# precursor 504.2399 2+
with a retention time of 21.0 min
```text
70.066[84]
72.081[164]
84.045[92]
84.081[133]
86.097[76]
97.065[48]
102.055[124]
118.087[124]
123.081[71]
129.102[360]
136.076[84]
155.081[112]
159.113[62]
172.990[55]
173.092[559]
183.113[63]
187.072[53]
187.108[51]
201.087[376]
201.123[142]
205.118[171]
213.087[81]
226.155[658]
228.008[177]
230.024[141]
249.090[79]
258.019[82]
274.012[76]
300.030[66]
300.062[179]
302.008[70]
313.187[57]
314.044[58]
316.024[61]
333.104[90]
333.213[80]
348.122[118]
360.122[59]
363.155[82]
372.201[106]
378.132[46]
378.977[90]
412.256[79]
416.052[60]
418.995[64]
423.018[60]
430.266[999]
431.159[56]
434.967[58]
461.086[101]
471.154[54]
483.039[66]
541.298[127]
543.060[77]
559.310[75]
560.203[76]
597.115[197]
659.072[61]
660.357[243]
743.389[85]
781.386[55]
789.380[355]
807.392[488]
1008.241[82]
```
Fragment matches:
| m/z | ion |
|---|---|
| 118.087 | y1 |
| 205.118 | y2 |
| 333.213 | y3 |
| 430.266 | y4 |
| 559.310 | y5 |
| 660.357 | y6 |
| 807.392 | y7 |
| 201.087 | b2 |
| 348.122 | b3 |
| 187.108 | y2-H2O |
| 412.256 | y4-H2O |
| 541.298 | y5-H2O |
| 743.389 | y7-CH4SO |
| 789.380 | y7-H2O |
| 431.159 | b4-H2O |
| 560.203 | b5-H2O |
| 173.092 | a2 |
| 226.155 | int. PK |
| 249.090 | int. M[Oxidation]T |
| 313.187 | int. PKS |
| 360.122 | int. EM[Oxidation]T-H2O |
| 378.132 | int. EM[Oxidation]T |
| 70.066 | imm(P) |
| 72.081 | imm(V) |
| 84.045 | imm(E-H2O) |
| 84.081 | imm(K-NH3) |
| 102.055 | imm(E) |
Candidate: AEM[Oxidation]TEPKSV
ID confidence: 99%
Modified residues: oxidation on M3 | Molecular formula: C41H70N10O17S | Precursor mass error: +1.1 ppm | Bonds covered: 7 of 8 | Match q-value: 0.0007 | Organism: Homo sapiens | Measured neutral mass: 1006.465 Da | Order not shown by the fragments: A1-E2

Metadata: The analysed material came from Homo sapiens. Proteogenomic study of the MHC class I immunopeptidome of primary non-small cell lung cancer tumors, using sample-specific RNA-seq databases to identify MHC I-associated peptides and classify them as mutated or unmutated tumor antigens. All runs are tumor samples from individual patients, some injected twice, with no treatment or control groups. Experimental condition: material: lung tumor tissue; clinical group: non-small cell lung carcinoma; extract: MHC class I immunoprecipitation (W6/32), eluted peptides. Measurement was carried out with no protease digestion. Spectrometer: orbitrap.